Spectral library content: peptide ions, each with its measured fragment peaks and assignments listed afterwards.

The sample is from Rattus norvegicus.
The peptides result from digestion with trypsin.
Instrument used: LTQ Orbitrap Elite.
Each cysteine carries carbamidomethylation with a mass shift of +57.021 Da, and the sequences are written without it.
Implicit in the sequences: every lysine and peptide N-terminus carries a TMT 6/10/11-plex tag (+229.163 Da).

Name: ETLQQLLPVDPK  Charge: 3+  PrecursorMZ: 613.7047
101.071 16 imm Q
102.086 4
102.115 4
102.118 3
102.176 3
110.071 10
120.081 11
169.134 16 internal PV-CO
175.119 9
187.145 6
197.129 7 internal PV
219.761 3
221.086 6
225.197 5
230.170 27 cleaved tag
239.095 4
240.098 9
242.150 5 internal LQ
248.181 5
273.181 4
287.008 6
292.680 4
295.690 4
301.209 9
312.156 13 internal PVD
351.205 14
356.073 9
357.070 8
358.068 13
359.215 6 b1+
359.721 6
372.247 10
376.276 28 y1+
392.743 4 y5++
404.269 4
428.281 4
429.092 10
458.287 6
460.262 21 b2+
472.328 4
473.301 5
473.329 100 y2+
485.328 20
502.361 6
561.401 4
567.852 6
573.345 24 b3+
585.398 10
588.354 17 y3+
701.404 30 b4+
718.440 6
784.479 25 y5+
801.481 6
829.462 47 b5+
830.479 13
942.565 13
Reliability: firm

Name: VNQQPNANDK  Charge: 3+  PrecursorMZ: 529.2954
101.071 22 imm Q
110.071 21
167.081 10
175.119 20
176.159 7
184.108 9
195.113 7
212.103 19
226.082 18
230.170 77 cleaved tag
270.671 58
277.661 14
283.140 9 internal PNA
284.668 10
286.174 15
301.243 12 a1+
329.238 33 b1+
331.219 13
374.261 7
376.276 45 y1+
402.255 15
412.271 27
416.236 9
429.090 6
443.281 56 b2+
460.309 27
460.798 51
471.277 78
489.288 22
491.303 25 y2+
496.308 11
496.641 100
502.312 9
502.645 74
509.323 40
543.345 18 a3+
554.316 7 b3-NH3+
568.332 7
571.340 41 b3+
579.355 7
588.323 8 y3-NH3+
588.370 11
605.346 26 y3+
612.405 6
657.383 8
665.399 8
665.897 19
666.899 19
671.404 15 a4+
674.406 7
675.406 9
675.907 12
676.379 16 y4+
699.400 33 b4+
709.456 14
726.483 12
773.406 6 y5-NH3+
790.429 14 y5+
806.509 10
823.536 31
870.454 11 y6-NH3+
887.477 20 y6+
900.515 8
920.589 17
Reliability: firm

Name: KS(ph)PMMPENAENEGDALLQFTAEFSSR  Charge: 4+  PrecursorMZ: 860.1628
101.071 22 imm Q
102.055 40 imm E
110.071 35
120.081 64 imm F
136.062 15
136.076 36
159.092 38
175.119 47 y1+
183.149 20
201.087 18 internal AE
226.082 19 internal EN-H2O
230.170 56 cleaved tag
242.150 17 internal LQ
244.093 32 internal EN
330.060 15
341.145 16 internal PEN
342.706 29
343.254 21
349.183 25 y3+
376.276 44
435.748 19
491.764 34 b4++
496.252 40 y4+
508.299 17 b5-H3PO4++
543.290 18
547.347 18
557.284 100 b5++
621.335 15
625.296 28 y5+
632.960 29
656.450 61 b2-H3PO4+
670.333 46 b7++
671.419 14
674.409 20
678.368 20 b8-H3PO4++
684.405 19
696.333 41 y6+
713.892 18
727.354 55 b8++
762.872 59 b9++
778.413 18 b10-H3PO4++
778.906 21
787.496 17
797.380 77 y7+
827.393 85 b10++
835.432 16 b11-H3PO4++
858.526 21
884.418 34 b11++
927.538 17
944.449 77 y8+
948.949 14
985.986 16
986.473 24
1021.489 25 b15-H3PO4++
1022.009 15
1034.963 39 b14++
1054.509 15
1055.480 22 y9-NH3+
1070.477 22 b15++
1070.996 14
1072.507 83 y9+
1113.565 29 b5+
1185.593 64 y10+
1241.672 24 b7-H3PO4+
Reliability: firm

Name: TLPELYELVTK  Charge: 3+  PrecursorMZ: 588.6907
102.075 19
102.091 21
102.141 16
120.081 15
136.076 100 imm Y
171.651 15
197.974 15
206.411 23
230.171 49 cleaved tag
288.134 15
293.114 22 internal YE
347.955 20
355.136 21
376.278 39 y1+
429.091 46
429.147 19
433.844 16
444.304 45 b2+
477.323 77 y2+
576.396 45 y3+
670.397 87 b4+
783.481 75 b5+
784.495 24
811.907 23
818.525 22 y5+
1075.612 19
1076.607 20
1332.356 20
1483.029 20
1735.635 22
1774.132 22
Reliability: firm

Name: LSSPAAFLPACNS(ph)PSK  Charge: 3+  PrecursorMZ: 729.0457
101.071 11
102.055 29
110.071 51
120.081 90 imm F
133.043 12 imm C(cam)
136.076 29
141.102 13 internal PA-CO
169.097 16 internal PA
175.119 17
201.087 9
201.124 11
230.170 77 cleaved tag
275.082 9 internal CN
301.689 12
329.129 11 internal PAC
343.209 10
343.254 11 b1+
361.724 9
372.698 20
376.276 70 y1+
418.746 14
430.288 8 b2+
447.314 8
463.310 11 y2+
472.756 11
484.794 10
505.319 15
515.305 10
517.320 24 b3+
533.281 13
533.782 15
536.278 20 y8-H3PO4++
538.346 11
560.361 64 y3+
571.790 12
580.793 18
585.265 9 y8++
602.372 62
607.330 28
629.382 26 y4-H3PO4+
639.403 9
657.411 10 a5+
665.845 11
666.347 13
685.410 45 b5+
693.342 9
703.420 34
743.426 18 y5-H3PO4+
744.385 13
756.447 100 b6+
823.480 23
854.495 12
875.517 14 a7+
903.517 61 b7+
922.552 10
952.469 11
953.476 11
968.581 9
974.495 10 y7-H3PO4+
1016.600 23 b8+
1065.550 9
1066.552 13
1071.547 32 y8-H3PO4+
1169.522 8 y8+
Reliability: firm

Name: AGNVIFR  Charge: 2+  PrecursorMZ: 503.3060
110.071 26
112.087 9 imm R-NH3
115.086 6
116.071 8
120.081 31 imm F
136.076 9
149.045 5
158.092 20 y1-NH3+
167.056 5
173.150 6
175.119 89 y1+
176.160 10
186.153 6
188.160 7
190.097 9
230.170 100 cleaved tag
233.164 5
248.181 11
271.140 5 internal GNV
273.212 7 a1+
276.179 8
299.061 10
301.207 13 b1+
303.223 5
305.161 24 y2-NH3+
314.182 5
322.188 7 y2+
331.219 9
343.255 5
344.977 6
358.228 7 b2+
361.211 8
376.276 28
402.255 11
414.291 11
433.296 7
435.273 5 y3+
444.277 5 a3+
444.553 5
472.272 58 b3+
489.360 10
515.339 14
543.345 33 a4+
551.349 7
571.340 75 b4+
602.445 8
615.324 5
623.288 4
628.425 9
643.434 5
656.428 8 a5+
673.483 9
684.424 30 b5+
705.404 15 y6+
774.535 6
776.438 11
830.457 4
831.449 6
833.454 6
845.570 14
846.570 25
847.479 24
848.474 47
850.484 46
Reliability: firm